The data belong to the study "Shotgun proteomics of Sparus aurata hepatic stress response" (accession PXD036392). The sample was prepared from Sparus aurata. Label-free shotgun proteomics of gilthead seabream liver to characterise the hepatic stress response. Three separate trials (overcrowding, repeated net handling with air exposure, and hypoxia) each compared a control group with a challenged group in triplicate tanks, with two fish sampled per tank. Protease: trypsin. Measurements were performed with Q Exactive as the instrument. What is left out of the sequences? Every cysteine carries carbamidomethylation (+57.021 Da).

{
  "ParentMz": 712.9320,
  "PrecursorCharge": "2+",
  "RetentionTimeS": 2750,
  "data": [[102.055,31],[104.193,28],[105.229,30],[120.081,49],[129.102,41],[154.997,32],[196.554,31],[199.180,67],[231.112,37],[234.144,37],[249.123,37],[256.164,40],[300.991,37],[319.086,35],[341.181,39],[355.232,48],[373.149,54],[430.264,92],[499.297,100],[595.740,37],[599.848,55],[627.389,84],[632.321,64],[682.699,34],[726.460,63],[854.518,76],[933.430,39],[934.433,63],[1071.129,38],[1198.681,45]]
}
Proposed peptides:
- ILSGTVQVKPNIR	90%
Precursor error: -1.2 ppm
Cleavages seen: 5 of 12
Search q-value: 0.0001
Precursor neutral mass: 1423.849 Da
Annotation: 499.297 = y4, 627.389 = y5, 726.460 = y6, 854.518 = y7, 1198.681 = y11, 599.848 = y11^2+, 199.180 = a2